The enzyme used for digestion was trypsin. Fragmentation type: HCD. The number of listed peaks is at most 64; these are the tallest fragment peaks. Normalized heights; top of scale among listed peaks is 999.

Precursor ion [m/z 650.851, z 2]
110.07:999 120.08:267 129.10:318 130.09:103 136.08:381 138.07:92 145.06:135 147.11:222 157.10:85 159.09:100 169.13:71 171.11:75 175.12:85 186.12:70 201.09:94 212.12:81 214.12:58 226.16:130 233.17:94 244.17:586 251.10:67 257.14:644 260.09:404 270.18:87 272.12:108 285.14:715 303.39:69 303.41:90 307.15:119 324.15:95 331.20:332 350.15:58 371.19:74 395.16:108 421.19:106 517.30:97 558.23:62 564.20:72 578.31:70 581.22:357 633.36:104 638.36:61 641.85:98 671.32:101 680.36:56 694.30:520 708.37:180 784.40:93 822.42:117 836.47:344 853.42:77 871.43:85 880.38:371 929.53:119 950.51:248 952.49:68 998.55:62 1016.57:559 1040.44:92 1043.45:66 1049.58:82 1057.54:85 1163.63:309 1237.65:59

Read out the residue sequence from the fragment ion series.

The precursor ion (m/z 650.851, charge 2+) has a neutral mass of 1299.687 Da.

y series from the C-terminal end, starting value H2O + H+ (19.018):
y1 147.11: +128.09 = K
y2 244.17: +97.06 = P
y3 331.20: +87.03 = S
y5 517.30: +186.10 = tentatively S + V, order unknown
y ion 929.53: +412.23 = a gap (residues unknown)
y ion 1016.57: +87.04 = S
y ion 1163.63: +147.06 = F
Gap from the last y ion to MH+: 137.06 = H

b ions, from the N-terminus, starting at a proton (1.007):
b2 285.14: +284.13 = tentatively F + H, order unknown
b ion 558.23: +273.09 = a gap (residues unknown)
b ion 671.32: +113.09 = L/I
b ion 784.40: +113.08 = L/I
b ion 871.43: +87.03 = S
b ion 1057.54: +186.11 = tentatively S + V, order unknown
Step from the last b ion to MH+ less water: 225.14 = tentatively K + P, order unknown

The complement of y 929.53 lies 186.06 from b 558.23: tentatively A + D, or E + G, order unknown
The complement of y 331.20 lies 99.07 from b 871.43: V

Sequence with mass gaps: HFS(186.06 Da)LLSVSPK. Read L as L or I.

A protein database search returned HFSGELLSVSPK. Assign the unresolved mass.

GE weighs 186.064, for the gap of 186.06.
The whole peptide comes to 1299.682 Da, against 1299.687 measured.

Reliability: 99%
Identified fragments: Imm-H 110.07, Imm-F 120.08, y1-H2O 129.10, y1-NH3 130.09, y1 147.11, y2-H2O 226.16, y2 244.17, a2 257.14, b2 285.14, y3 331.20, int. SVSP 371.19, y5 517.30, b5 558.23, parent-H2O²⁺ 641.85, b6 671.32, b7 784.40, b8-H2O 853.42, b8 871.43, y9 929.53, b9-H2O 952.49, y10-H2O 998.55, y10 1016.57, b10 1057.54, y11 1163.63
Probably co-isolated: SGDYWLC(cam)NC(cam)K, 2+, precursor 651.77. Ions: b2 145.06, b3 260.09, y2 307.15, y3 421.19, y4 581.22, y5 694.30, y6 880.38, y7 1043.45